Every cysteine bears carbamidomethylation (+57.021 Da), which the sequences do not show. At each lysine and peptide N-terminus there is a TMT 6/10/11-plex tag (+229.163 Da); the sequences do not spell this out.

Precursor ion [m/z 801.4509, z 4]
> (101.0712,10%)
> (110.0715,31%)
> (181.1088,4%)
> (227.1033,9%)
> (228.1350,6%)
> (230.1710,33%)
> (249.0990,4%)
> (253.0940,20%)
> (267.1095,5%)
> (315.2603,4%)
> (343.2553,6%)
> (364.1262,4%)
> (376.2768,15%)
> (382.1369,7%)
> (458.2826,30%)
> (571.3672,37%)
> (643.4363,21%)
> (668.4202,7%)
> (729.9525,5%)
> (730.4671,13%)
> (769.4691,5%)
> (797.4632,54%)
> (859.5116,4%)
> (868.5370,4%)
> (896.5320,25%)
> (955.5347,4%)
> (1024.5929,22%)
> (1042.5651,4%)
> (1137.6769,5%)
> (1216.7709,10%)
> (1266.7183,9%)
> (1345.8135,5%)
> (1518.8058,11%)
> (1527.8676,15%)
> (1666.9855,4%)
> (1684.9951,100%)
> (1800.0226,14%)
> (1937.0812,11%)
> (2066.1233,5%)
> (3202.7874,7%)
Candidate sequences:
  IDLPEVQIEHDPELEKESPGLK (confidence 99%)
Chemical formula: C135[13C]12H239N30[15N]3O45
Theoretical neutral mass: 3201.7741 Da
Intensity explained: 96%
Bonds covered: 18 of 21
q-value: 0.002
Taxon: Homo sapiens
Order not fixed by the main ion series: P12-E13, P19-L21
Peak assignments: 1684.9951 (y11), 797.4632 (b5), 571.3672 (b3), 230.1710 (cleaved tag), 110.0715 (imm(H)), 458.2826 (b2), 896.5320 (b6), 1024.5929 (b7), 643.4363 (y4), 253.0940 (internal HD), 376.2768 (y1), 1800.0226 (y12), 730.4671 (y5), 1937.0812 (y13), 1518.8058 (b11), 101.0712 (imm(Q)), 1216.7709 (y7), 227.1033 (internal PE), 1266.7183 (b9), 668.4202 (b4), 382.1369 (internal EHD), 3202.7874 (precursor), 228.1350 (internal VQ), 343.2553 (b1), 267.1095 (internal EH), 769.4691 (a5), 2066.1233 (y14), 1137.6769 (b8), 1345.8135 (y8), 729.9525 (y9++), 859.5116 (y6), 955.5347 (internal PELEKE), 364.1262 (internal EHD-H2O), 868.5370 (a6), 315.2603 (a1), 1666.9855 (y11-H2O), 249.0990 (internal EH-H2O)

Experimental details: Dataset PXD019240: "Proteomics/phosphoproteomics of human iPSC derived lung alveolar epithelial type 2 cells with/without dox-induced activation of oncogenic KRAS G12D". The sample comes from Homo sapiens. The sample: strain: iPSC line with NKX2-1 GFP and SFTPC tdTomato reporters; material: iPSC-derived alveolar epithelial type 2 cells; genotype: doxycycline-inducible KRAS G12D in AAVS1; extract: whole proteome; tmt mix: doxycycline vs vehicle. enzyme=trypsin. Acquisition was done on Q Exactive HF-X. The peak lists were processed by MaxQuant, which moves fragments of known charge to their 1+ m/z.